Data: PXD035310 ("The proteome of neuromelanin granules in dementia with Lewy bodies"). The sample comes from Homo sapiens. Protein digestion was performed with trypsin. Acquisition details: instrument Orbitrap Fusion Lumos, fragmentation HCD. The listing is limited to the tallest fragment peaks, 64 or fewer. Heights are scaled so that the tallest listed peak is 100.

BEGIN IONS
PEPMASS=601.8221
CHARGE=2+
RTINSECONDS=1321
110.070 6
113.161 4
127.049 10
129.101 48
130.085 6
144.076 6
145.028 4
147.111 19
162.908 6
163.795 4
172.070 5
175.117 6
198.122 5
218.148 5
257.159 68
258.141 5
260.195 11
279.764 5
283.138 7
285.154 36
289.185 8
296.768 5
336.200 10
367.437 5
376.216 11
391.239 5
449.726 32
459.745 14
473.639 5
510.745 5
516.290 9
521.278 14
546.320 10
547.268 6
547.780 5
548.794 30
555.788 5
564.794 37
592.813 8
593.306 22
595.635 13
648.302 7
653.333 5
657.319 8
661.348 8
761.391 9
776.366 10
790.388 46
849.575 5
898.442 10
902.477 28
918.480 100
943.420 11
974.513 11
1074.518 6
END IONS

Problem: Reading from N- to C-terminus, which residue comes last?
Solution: Lysine, written K.

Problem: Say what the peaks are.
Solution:
  147.111 y1 +K
  218.148 y2 +A
  289.185 y3 +A
  376.216 y4 +S
  546.320 y6 +GI
  661.348 y7 +D
  790.388 y8 +E
  918.480 y9 +K
  459.745 y9++
  516.290 y10++ +L
  172.070 b1 +[Carbamidomethyl]-N
  285.154 b2 +L
  657.319 b5 +KED
  129.101 y1-H2O
  130.085 y1-NH3
  144.076 a1
  257.159 a2
  592.813 prec-H2O++
  593.306 prec-NH3++
  258.141 int KE

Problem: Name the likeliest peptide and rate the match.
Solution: [Carbamidomethyl]-NLKEDGISAAK
P(correct): 85%
Close rivals: other, 15%

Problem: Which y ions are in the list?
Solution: y1, y2, y3, y4, y6, y7, y8, y9 and y10.

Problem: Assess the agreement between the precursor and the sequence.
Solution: We calculate m/z 601.8224, so the error is -0.5 ppm.